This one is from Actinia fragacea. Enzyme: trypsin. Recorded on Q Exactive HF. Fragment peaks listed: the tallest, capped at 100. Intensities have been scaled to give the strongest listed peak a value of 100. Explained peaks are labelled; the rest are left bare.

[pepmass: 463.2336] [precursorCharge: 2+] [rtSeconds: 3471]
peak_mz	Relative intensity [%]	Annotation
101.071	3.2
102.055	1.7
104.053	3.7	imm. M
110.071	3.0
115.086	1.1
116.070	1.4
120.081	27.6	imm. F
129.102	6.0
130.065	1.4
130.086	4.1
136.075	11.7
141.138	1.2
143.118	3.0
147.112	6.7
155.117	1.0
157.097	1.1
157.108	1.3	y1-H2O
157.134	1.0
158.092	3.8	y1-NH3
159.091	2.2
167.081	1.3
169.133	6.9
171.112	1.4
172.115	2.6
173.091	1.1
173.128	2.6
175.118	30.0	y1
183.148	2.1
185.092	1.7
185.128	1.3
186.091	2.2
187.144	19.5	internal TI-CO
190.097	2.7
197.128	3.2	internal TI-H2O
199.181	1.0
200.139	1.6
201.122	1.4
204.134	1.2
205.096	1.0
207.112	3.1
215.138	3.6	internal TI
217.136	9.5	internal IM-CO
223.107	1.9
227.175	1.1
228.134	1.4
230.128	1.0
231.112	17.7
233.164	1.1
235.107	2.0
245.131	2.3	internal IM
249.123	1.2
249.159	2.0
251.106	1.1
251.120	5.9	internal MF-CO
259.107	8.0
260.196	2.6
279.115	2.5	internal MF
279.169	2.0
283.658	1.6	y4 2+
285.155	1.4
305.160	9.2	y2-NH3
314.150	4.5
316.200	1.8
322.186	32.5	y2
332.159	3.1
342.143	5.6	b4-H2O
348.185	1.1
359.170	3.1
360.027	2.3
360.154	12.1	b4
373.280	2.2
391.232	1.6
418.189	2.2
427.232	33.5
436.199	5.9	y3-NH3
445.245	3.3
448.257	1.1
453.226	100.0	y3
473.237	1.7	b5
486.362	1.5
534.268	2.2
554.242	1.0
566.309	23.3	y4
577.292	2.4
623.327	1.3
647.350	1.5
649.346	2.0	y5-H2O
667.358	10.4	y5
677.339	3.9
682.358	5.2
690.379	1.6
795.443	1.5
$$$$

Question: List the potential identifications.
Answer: {"NSGTIMFR": 0.98}